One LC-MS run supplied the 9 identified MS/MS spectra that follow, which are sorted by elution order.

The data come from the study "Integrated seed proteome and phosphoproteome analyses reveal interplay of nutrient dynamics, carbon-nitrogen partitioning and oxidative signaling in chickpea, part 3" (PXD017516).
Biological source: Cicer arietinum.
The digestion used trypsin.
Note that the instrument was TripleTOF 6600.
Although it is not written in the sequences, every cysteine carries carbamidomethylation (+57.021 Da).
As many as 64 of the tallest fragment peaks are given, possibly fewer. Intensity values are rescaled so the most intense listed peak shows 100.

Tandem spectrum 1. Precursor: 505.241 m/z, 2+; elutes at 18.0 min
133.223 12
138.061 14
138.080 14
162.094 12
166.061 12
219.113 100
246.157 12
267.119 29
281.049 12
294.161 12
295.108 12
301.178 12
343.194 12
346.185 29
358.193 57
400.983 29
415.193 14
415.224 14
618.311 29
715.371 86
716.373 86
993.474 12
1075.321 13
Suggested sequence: YMPSTSAPR
Confidence in the match: 90%
Not ruled out: none found
Peak labels: 618.311 -> y6, 715.371 -> y7, 358.193 -> y7++, 295.108 -> b2, 415.193 -> y8-NH3++, 267.119 -> a2

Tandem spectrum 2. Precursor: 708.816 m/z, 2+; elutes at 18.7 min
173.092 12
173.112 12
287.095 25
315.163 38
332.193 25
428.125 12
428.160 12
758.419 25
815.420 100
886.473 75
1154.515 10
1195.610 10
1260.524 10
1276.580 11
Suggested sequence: GDNDEAGPSLENAK
Confidence in the match: 90%
Not ruled out: none found
Peak labels: 332.193 -> y3, 758.419 -> y7, 815.420 -> y8, 886.473 -> y9, 287.095 -> b3, 315.163 -> y3-NH3

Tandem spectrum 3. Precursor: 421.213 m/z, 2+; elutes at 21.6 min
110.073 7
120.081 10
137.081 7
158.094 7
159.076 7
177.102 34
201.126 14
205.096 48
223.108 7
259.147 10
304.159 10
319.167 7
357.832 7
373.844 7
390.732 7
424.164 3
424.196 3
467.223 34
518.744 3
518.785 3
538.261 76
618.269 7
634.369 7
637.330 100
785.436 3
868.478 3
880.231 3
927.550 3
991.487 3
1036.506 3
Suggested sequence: GFVAYER
Confidence in the match: 85%
Not ruled out: none found
Peak labels: 304.159 -> y2, 467.223 -> y3, 637.330 -> y5, 319.167 -> y5++, 205.096 -> b2, 538.261 -> b5, 158.094 -> y1-NH3, 177.102 -> a2, 120.081 -> imm(F)

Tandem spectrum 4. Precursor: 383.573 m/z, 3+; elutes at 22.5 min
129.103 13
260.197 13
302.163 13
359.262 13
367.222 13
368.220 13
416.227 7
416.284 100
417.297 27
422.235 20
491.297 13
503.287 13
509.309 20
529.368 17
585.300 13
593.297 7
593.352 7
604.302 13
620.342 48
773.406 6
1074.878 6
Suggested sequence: KIYSQIGVIK
Confidence in the match: 90%
Not ruled out: none found
Peak labels: 260.197 -> y2, 359.262 -> y3, 416.284 -> y4, 529.368 -> y5, 620.342 -> b5, 367.222 -> b6++, 129.103 -> y1-H2O, 302.163 -> b5-NH3++, 773.406 -> b7-NH3

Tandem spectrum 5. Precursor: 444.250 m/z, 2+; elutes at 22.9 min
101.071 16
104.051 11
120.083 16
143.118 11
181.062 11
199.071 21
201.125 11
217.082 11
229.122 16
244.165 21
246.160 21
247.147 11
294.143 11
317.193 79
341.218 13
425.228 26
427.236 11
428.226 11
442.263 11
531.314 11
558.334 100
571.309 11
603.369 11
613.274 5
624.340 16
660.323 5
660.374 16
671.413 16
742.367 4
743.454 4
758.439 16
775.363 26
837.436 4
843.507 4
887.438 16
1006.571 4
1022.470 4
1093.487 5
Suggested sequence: ESLLQAAR
Confidence in the match: 98%
Not ruled out: none found
Peak labels: 246.160 -> y2, 317.193 -> y3, 558.334 -> y5, 671.413 -> y6, 758.439 -> y7, 217.082 -> b2, 571.309 -> b5, 428.226 -> y4-NH3, 199.071 -> b2-H2O, 624.340 -> b6-H2O, 201.125 -> int(SL), 442.263 -> int(SLLQ), 101.071 -> imm(Q)

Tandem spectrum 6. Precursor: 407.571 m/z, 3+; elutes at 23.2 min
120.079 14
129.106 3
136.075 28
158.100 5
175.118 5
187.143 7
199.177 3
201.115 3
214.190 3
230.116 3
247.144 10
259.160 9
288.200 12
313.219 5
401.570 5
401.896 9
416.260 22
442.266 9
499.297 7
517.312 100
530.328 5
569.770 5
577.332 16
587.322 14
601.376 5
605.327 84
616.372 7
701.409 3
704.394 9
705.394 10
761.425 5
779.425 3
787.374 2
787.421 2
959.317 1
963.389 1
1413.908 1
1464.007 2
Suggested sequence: KIAEYVTQLR
Confidence in the match: 99%
Not ruled out: none found
Peak labels: 175.118 -> y1, 288.200 -> y2, 416.260 -> y3, 517.312 -> y4, 259.160 -> y4++, 616.372 -> y5, 313.219 -> b3, 442.266 -> b4, 605.327 -> b5, 704.394 -> b6, 499.297 -> y4-H2O, 761.425 -> y6-H2O, 587.322 -> b5-H2O, 787.421 -> b7-H2O, 214.190 -> a2, 577.332 -> a5, 401.570 -> precursor-H2O+++, 401.896 -> precursor-NH3+++, 136.075 -> imm(Y)

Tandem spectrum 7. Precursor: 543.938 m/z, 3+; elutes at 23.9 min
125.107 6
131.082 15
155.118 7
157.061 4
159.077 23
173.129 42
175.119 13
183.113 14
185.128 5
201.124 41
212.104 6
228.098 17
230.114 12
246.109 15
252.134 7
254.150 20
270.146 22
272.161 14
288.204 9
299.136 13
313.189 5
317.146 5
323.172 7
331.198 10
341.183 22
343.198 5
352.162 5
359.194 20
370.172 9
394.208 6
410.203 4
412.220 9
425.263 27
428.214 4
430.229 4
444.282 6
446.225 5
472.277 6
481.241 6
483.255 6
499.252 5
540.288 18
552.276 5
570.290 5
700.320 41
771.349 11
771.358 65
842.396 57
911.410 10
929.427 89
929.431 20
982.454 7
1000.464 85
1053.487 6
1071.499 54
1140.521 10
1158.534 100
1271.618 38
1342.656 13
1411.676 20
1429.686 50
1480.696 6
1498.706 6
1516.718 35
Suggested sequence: LSSALSAASAACDHIR
Confidence in the match: 99%
Not ruled out: none found
Peak labels: 175.119 -> y1, 288.204 -> y2, 425.263 -> y3, 540.288 -> y4, 700.320 -> y5, 771.358 -> y6, 842.396 -> y7, 929.427 -> y8, 1000.464 -> y9, 1071.499 -> y10, 1158.534 -> y11, 1271.618 -> y12, 1342.656 -> y13, 1429.686 -> y14, 1516.718 -> y15, 201.124 -> b2, 359.194 -> b4, 472.277 -> b5, 911.410 -> y8-H2O, 982.454 -> y9-H2O, 1053.487 -> y10-H2O, 1140.521 -> y11-H2O, 1411.676 -> y14-H2O, 1498.706 -> y15-H2O, 183.113 -> b2-H2O, 270.146 -> b3-H2O, 341.183 -> b4-H2O, 173.129 -> a2, 331.198 -> a4, 444.282 -> a5, 131.082 -> int(SA-CO), 159.077 -> int(SA), 185.128 -> int(AL), 212.104 -> int(SAA-H2O), 228.098 -> int(SSA-H2O), 230.114 -> int(SAA), 246.109 -> int(SSA), 254.150 -> int(SAL-H2O), 272.161 -> int(SAL), 317.146 -> int(SAAS), 343.198 -> int(ALSA)

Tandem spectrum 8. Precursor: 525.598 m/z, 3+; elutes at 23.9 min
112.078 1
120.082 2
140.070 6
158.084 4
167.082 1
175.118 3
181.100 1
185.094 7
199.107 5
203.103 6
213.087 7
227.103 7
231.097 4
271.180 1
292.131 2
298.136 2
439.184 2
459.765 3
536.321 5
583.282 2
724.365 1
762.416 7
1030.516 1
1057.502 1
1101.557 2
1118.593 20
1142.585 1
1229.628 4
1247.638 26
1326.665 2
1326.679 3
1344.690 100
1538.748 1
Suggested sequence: ETPEAERPETFLR
Confidence in the match: 99%
Not ruled out: none found
Peak labels: 175.118 -> y1, 536.321 -> y4, 762.416 -> y6, 459.765 -> y7++, 1118.593 -> y9, 1247.638 -> y10, 1344.690 -> y11, 231.097 -> b2, 271.180 -> y2-NH3, 1030.516 -> y8-NH3, 1101.557 -> y9-NH3, 1229.628 -> y10-H2O, 1326.679 -> y11-H2O, 213.087 -> b2-H2O, 439.184 -> b4-H2O, 203.103 -> a2, 199.107 -> int(TP), 227.103 -> int(PE), 583.282 -> int(PEAER), 120.082 -> imm(F)

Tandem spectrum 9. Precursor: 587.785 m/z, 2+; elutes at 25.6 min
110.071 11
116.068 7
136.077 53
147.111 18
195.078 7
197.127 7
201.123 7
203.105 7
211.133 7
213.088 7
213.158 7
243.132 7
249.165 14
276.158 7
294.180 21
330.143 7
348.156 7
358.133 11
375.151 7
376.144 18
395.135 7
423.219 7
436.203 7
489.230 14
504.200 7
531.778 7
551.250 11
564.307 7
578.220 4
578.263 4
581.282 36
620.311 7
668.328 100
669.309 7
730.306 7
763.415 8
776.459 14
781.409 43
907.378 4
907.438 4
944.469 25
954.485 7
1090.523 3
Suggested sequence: ETYLSSAEFK
Confidence in the match: 99%
Not ruled out: none found
Peak labels: 147.111 -> y1, 294.180 -> y2, 423.219 -> y3, 581.282 -> y5, 668.328 -> y6, 781.409 -> y7, 944.469 -> y8, 213.088 -> b2-H2O, 376.144 -> b3-H2O, 489.230 -> b4-H2O, 203.105 -> a2, 201.123 -> int(LS), 330.143 -> int(AEF-H2O), 348.156 -> int(AEF), 375.151 -> int(SSAE), 136.077 -> imm(Y)